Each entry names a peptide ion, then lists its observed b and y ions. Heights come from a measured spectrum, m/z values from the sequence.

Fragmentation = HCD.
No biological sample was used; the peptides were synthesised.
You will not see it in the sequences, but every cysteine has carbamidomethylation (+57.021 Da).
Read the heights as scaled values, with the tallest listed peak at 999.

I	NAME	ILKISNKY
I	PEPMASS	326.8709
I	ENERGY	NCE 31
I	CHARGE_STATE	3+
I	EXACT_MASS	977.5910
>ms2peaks
182.081: 428 = y1
310.176: 999 = y2
355.270: 298 = b3
376.719: 389 = y6++
424.219: 272 = y3
511.251: 960 = y4
624.335: 714 = y5
752.430: 285 = y6

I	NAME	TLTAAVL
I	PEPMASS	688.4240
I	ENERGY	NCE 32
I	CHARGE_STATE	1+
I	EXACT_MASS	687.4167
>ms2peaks
215.139: 813 = b2
231.170: 288 = y2
302.207: 51 = y3
316.187: 576 = b3
387.224: 440 = b4
458.261: 999 = b5
557.329: 203 = b6

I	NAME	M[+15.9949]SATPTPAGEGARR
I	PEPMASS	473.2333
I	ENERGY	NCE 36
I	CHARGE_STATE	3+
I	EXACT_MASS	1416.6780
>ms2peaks
175.119: 230 = y1
230.143: 60 = y4++
235.075: 260 = b2
306.112: 120 = b3
323.175: 40 = y6++
358.694: 50 = y7++
407.159: 40 = b4
407.220: 999 = y8++
457.744: 230 = y9++
459.279: 80 = y4
506.270: 769 = y10++
556.794: 250 = y11++
592.313: 130 = y12++
635.829: 140 = y13++
645.343: 80 = y6
716.380: 50 = y7
813.433: 210 = y8
914.480: 20 = y9
1011.533: 20 = y10

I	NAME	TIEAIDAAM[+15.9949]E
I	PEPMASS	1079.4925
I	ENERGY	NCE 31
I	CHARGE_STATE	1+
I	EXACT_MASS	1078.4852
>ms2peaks
215.139: 529 = b2
295.096: 679 = y2
344.182: 490 = b3
366.133: 270 = y3
415.219: 999 = b4
437.170: 140 = y4
528.303: 90 = b5
552.197: 120 = y5
643.330: 220 = b6
665.281: 80 = y6
714.367: 110 = b7
785.404: 90 = b8

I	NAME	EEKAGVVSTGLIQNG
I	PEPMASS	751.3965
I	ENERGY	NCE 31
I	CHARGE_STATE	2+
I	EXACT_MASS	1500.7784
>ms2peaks
190.082: 509 = y2
259.092: 110 = b2
318.141: 999 = y3
387.187: 100 = b3
431.225: 240 = y4
458.225: 70 = b4
479.746: 100 = b10++
515.246: 130 = b5
536.288: 180 = b11++
592.830: 80 = b12++
614.314: 410 = b6
702.378: 350 = y7
713.383: 390 = b7
789.410: 150 = y8
800.415: 90 = b8
958.484: 340 = b10
1044.568: 130 = y11
1071.568: 719 = b11
1184.652: 410 = b12
1312.711: 190 = b13

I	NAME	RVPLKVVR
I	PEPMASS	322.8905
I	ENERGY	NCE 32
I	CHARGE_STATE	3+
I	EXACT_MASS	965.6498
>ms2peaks
175.119: 500 = y1
256.177: 999 = b2
274.187: 280 = y2
347.242: 20 = b6++
353.230: 40 = b3
373.256: 619 = y3
466.314: 180 = b4
501.351: 340 = y4
594.409: 50 = b5
614.435: 50 = y5

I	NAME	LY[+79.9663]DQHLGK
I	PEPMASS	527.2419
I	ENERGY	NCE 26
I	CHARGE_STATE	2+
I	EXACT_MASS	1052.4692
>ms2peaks
147.113: 160 = y1
204.134: 789 = y2
317.218: 430 = y3
349.185: 30 = y6++
357.121: 719 = b2
369.136: 90 = b5++
425.678: 60 = b6++
454.189: 110 = b7++
454.277: 280 = y4
470.700: 859 = y7++
472.148: 360 = b3
582.336: 260 = y5
600.207: 130 = b4
697.363: 999 = y6
737.265: 509 = b5
850.349: 539 = b6
907.371: 220 = b7
940.392: 659 = y7